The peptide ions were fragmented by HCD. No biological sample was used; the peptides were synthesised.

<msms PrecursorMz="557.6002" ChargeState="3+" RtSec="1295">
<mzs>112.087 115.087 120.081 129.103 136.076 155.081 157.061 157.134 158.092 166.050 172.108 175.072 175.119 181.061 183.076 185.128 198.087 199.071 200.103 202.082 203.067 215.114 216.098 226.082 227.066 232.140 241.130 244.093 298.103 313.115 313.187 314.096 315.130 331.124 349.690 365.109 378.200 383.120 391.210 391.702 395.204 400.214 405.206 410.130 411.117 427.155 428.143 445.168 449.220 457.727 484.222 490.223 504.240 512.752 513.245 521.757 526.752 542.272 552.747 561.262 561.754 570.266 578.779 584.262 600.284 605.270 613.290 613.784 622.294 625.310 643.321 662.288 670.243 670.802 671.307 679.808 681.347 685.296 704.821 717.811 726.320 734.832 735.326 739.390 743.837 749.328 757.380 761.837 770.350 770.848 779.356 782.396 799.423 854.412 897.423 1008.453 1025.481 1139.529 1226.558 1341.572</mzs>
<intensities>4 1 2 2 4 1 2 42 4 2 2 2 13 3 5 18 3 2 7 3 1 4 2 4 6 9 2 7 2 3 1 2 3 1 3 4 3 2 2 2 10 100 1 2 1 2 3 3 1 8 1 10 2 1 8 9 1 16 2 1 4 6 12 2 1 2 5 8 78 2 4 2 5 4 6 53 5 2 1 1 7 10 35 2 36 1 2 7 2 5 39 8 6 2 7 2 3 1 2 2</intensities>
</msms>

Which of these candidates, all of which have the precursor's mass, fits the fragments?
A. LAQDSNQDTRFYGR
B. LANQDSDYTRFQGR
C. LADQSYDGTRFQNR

Candidate A.

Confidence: 0.99
Labelled peaks:
imm R-NH3 112.087
imm F 120.081
imm Y 136.076
a2 157.134
y1-NH3 158.092
int. AQ-CO 172.108
int. DS-CO 175.072
y1 175.119
b2 185.128
int. AQ 200.103
int. SN 202.082
int. DS 203.067
y2-NH3 215.114
int. QD-CO 216.098
y2 232.140
int. QD 244.093
int. QDS-H2O 313.115
b3 313.187
int. AQD 315.130
int. QDS 331.124
y5^2 349.690
y6-H2O^2 391.210
y6-NH3^2 391.702
y3 395.204
y6^2 400.214
int. QDSN 445.168
y7^2 457.727
y8-H2O^2 512.752
y8-NH3^2 513.245
y8^2 521.757
y4 542.272
y9-NH3^2 570.266
y9^2 578.779
y10-H2O^2 613.290
y10-NH3^2 613.784
y10^2 622.294
y11-H2O^2 670.802
y11-H2O^2 M+1 671.307
y11^2 679.808
y5-NH3 681.347
y12-H2O^2 734.832
y12-NH3^2 735.326
y12^2 743.837
y13-H2O^2 770.350
y13-NH3^2 770.848
y13^2 779.356
y6-NH3 782.396
y6 799.423
y7-NH3 897.423
y8-NH3 1025.481
y9-NH3 1139.529
y10-NH3 1226.558
y11-NH3 1341.572